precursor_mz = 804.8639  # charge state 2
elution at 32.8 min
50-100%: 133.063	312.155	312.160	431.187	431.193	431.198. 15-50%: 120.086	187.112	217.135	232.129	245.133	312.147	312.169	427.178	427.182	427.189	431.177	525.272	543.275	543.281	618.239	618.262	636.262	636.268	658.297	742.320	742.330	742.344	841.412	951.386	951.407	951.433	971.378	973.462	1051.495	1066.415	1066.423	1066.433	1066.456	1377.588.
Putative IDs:
1. SAFDTNPFADPVDVN: 0.90
Mods: none | Intensity explained: 36% | Bonds covered: 5 of 14 | From protein: Secretory carrier-associated membrane protein 2 (SCAMP2, O15127) | Residues: 2-16 | Organism: Homo sapiens | Neutral mass: 1607.713 Da
Fragment assignments: 133.06 y1, 232.13 y2, 543.28 y5, 658.30 y6, 973.46 y9, 636.26 b6, 951.43 b9, 1066.46 b10, 1377.59 b13, 525.27 y5-H2O, 618.26 b6-H2O, 312.16 int DPV, 427.18 int DPVD, 431.19 int PFAD

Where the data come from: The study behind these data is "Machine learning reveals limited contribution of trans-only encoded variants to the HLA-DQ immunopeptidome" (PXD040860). Sample: Homo sapiens. Experimental condition: run type: fraction series; strain: IHW09084; material: HLA-homozygous B lymphoblastoid cells; medium: RPMI with 15% fetal bovine serum and sodium pyruvate; extract: HLA-DQ-bound peptides (SPVL3 antibody affinity eluate); fraction: RP-HPLC fraction 23. These are peptides measured without any protease digest. For these measurements the instrument was TripleTOF 5600.